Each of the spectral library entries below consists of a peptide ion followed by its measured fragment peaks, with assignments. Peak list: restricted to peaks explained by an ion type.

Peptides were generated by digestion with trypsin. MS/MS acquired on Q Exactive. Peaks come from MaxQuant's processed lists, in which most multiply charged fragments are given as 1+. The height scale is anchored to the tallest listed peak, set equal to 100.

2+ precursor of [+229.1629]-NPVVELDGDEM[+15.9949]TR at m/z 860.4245
158.0928|9 <y1-NH3>
175.1194|30 <y1>
230.1706|100 <tag ion>
259.1410|6 <y2-NH3>
276.1671|8 <y2>
316.2188|19 <a1>
344.2136|43 <b1>
359.2038|6 <y3-CH4SO>
441.2667|8 <b2>
488.2472|23 <y4-CH4SO>
512.3406|9 <a3>
540.3354|15 <b3>
639.4041|11 <b4>
660.2963|29 <y6-CH4SO>
768.4467|12 <b5>
775.3237|3 <y7-CH4SO>
888.4073|5 <y8-CH4SO>
996.5579|7 <b7>
1017.4497|5 <y9-CH4SO>
1116.5176|7 <y10-CH4SO>
1168.6062|5 <b9>
1312.6398|20 <y12-CH4SO>
How sure: 0.99

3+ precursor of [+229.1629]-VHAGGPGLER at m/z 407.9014
143.1181|4 <internal-GL-CO>
155.0817|12 <internal-GP>
158.0926|8 <y1-NH3>
171.1130|3 <internal-GL>
175.1192|42 <y1>
209.1036|2 <internal-HA>
212.1033|7 <internal-GGP>
230.1704|57 <tag ion>
233.6526|48 <b2^2>
243.1341|3 <internal-LE>
268.1657|6 <internal-PGL>
269.1247|10 <internal-GGPG>
287.1351|6 <y2-NH3>
301.2439|40 <a1>
304.1616|5 <y2>
329.2388|100 <b1>
397.2086|5 <internal-PGLE>
400.2193|2 <y3-NH3>
417.2460|6 <y3>
438.3030|13 <a2>
457.2407|4 <y4-NH3>
466.2980|55 <b2>
474.2673|48 <y4>
537.3347|10 <b3>
554.2932|5 <y5-NH3>
571.3204|33 <y5>
594.3567|17 <b4>
611.3163|4 <y6-NH3>
628.3422|13 <y6>
651.3782|20 <b5>
668.3365|2 <y7-NH3>
685.3635|33 <y7>
756.4005|11 <y8>
805.4536|6 <b7>
How sure: 0.99